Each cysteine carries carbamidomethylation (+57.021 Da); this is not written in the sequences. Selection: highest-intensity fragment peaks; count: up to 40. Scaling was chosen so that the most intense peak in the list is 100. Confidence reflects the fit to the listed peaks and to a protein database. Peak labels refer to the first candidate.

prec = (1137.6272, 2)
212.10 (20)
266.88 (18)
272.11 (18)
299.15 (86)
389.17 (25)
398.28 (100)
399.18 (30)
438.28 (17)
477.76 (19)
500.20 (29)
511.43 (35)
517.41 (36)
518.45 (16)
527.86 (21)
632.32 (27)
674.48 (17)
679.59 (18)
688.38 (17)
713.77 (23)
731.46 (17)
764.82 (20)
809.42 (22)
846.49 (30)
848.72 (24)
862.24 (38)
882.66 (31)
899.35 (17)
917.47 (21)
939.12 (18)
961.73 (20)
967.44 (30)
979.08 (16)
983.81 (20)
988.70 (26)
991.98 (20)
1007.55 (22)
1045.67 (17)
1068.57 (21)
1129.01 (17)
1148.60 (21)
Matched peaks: 299.15 [b3] | 389.17 [y3] | 398.28 [b4] | 399.18 [b4 isotope] | 500.20 [y4-NH3] | 511.43 [b5] | 517.41 [y4] | 518.45 [y4 isotope] | 632.32 [y5] | 674.48 [b6] | 731.46 [b7] | 846.49 [y7] | 882.66 [y16++] | 917.47 [y8] | 939.12 [y17++] | 988.70 [y18++]
Ranked matches:
1. NALVIYGLQQGSLATLDKNQK: firm, 99%
Precursor mass error: +0.8 ppm; Backbone bonds with an ion: 10 of 20; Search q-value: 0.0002; Protein: Tetratricopeptide repeat family protein (N4G62_09390, A0ABU5LQM0); Position in protein: 243-263; Stretches of unproven order: N1-L3, L8-L13, T15-L16, N19-K21

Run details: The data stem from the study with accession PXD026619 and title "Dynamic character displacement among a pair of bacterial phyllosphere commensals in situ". Species listed for the study: Rhizobium sp. Leaf68 and Sphingomonas sp. Leaf257. The sample was digested using trypsin. Spectra were recorded on Orbitrap Fusion using HCD fragmentation. Fragment m/z values are accurate only to about 0.5.